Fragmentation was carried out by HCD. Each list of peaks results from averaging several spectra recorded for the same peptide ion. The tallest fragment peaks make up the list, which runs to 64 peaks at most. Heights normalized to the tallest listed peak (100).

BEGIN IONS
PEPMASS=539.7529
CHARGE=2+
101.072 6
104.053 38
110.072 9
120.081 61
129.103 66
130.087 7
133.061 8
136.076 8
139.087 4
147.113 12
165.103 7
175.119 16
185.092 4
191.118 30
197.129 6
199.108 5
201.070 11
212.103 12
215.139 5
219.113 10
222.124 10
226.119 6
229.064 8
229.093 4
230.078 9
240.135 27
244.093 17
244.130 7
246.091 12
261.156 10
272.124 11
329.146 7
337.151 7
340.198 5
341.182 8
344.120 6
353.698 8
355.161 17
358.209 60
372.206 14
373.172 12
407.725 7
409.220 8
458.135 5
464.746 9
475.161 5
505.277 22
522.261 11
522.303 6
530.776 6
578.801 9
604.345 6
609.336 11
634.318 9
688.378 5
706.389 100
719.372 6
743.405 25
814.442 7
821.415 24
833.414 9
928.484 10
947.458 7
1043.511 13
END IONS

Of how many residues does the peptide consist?
It contains 9 residues.

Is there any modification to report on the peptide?
No, none.

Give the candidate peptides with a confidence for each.
MNNDVFPNK (0.99)

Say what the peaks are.
- y1, 147.113
- y2, 261.156
- y3, 358.209
- y4, 505.277
- y5, 604.345
- y6, 719.372
- y7, 833.414
- y8, 947.458
- b2, 246.091
- b4, 475.161
- y1-H2O, 129.103
- y1-NH3, 130.087
- y2-NH3, 244.130
- y3-H2O, 340.198
- y3-NH3, 341.182
- b2-NH3, 229.064
- b4-NH3, 458.135
- int NDV, 329.146
- int NND, 344.120
- M immonium, 104.053
- F immonium, 120.081

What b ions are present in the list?
b2 and b4.

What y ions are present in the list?
y1, y2, y3, y4, y5, y6, y7 and y8.

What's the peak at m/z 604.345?
m/z 604.345 represents y5, namely the last 5 residues (VFPNK), charge 1+.